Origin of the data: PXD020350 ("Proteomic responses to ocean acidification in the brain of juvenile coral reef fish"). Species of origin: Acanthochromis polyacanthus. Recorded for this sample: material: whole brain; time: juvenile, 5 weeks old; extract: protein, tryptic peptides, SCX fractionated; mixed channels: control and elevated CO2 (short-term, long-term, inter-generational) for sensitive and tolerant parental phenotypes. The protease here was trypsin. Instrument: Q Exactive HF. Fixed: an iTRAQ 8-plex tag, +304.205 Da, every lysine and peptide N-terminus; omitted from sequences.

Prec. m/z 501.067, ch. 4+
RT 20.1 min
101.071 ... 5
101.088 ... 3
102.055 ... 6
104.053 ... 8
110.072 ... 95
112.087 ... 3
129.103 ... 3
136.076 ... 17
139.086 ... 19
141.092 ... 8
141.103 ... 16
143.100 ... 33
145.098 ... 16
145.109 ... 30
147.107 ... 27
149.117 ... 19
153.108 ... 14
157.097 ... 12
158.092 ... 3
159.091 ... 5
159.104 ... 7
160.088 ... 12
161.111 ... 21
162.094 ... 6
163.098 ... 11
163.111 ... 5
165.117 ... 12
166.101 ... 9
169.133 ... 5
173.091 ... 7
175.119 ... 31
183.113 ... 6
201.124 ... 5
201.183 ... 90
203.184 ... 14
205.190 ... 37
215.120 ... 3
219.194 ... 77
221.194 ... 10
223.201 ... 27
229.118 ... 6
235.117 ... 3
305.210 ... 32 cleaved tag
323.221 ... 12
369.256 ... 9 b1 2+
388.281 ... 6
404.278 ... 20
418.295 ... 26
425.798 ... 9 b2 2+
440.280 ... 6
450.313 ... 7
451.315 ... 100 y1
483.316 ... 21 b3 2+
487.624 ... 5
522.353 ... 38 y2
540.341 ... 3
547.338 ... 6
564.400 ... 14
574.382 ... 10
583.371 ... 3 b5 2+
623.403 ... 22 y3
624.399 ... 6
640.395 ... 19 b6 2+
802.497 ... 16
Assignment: KLDLSNVTAK, probability 99%
PTMs: only the fixed ones
Backbone bonds with an ion: 8 of 9
Stretches of unproven order: L4-S5